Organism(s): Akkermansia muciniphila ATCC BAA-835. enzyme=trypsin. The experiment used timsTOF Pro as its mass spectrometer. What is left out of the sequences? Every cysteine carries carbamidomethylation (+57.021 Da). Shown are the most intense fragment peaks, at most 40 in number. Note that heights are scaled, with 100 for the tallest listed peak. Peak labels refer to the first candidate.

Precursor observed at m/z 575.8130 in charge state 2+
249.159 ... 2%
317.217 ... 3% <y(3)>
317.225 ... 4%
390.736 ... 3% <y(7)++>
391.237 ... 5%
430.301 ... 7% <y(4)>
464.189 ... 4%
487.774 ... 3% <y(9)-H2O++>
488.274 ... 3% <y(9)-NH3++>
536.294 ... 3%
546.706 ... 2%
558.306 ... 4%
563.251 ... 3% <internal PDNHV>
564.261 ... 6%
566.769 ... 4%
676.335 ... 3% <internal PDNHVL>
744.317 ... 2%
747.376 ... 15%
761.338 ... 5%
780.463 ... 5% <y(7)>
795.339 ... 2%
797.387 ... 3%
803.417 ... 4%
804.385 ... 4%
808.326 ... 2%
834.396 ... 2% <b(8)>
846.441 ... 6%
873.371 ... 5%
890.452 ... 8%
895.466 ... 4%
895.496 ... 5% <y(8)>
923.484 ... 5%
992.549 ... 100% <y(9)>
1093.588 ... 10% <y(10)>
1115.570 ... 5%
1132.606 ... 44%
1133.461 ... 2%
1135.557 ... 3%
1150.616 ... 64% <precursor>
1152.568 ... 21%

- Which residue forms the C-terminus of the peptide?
  Lysine (K)

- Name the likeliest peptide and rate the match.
  GTPDNHVLAVK
Est. probability: 99%